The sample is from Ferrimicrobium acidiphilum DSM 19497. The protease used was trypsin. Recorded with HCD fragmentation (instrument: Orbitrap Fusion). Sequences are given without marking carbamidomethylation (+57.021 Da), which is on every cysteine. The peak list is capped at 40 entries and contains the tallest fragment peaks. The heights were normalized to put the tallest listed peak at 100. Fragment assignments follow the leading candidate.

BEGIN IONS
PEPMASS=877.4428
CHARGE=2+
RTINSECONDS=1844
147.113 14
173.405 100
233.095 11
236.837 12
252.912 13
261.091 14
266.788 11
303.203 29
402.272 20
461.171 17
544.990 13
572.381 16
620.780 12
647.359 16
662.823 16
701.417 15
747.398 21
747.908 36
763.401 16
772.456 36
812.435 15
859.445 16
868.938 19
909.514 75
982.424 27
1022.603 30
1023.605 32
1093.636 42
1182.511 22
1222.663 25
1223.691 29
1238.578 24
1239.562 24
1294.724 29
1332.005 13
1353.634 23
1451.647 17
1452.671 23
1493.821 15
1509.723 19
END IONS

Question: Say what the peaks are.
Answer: 147.11 (y1); 303.20 (y3); 402.27 (y4); 572.38 (y6); 701.42 (y7); 772.46 (y8); 909.51 (y9); 1022.60 (y10); 1093.64 (y11); 1222.66 (y12); 647.36 (y13^2); 1493.82 (y15); 747.40 (y15^2); 261.09 (b2); 461.17 (b4); 982.42 (b9); 1182.51 (b11); 233.10 (a2); 868.94 (precursor-NH3^2); 1023.61 (y10 13C)

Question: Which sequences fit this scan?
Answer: MQ(deam)AEAEALHAEGIVGVK
Confidence in the match: firm, 98%
Other contenders: -

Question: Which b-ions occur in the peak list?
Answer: b2, b4, b9 and b11.

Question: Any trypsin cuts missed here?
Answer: There are none.

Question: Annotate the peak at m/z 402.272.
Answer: Peak m/z 402.272 -> y4: the last 4 residues (VGVK), charge 1+.

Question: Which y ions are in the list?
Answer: y1, y3, y4, y6, y7, y8, y9, y10, y11, y12, y13 and y15.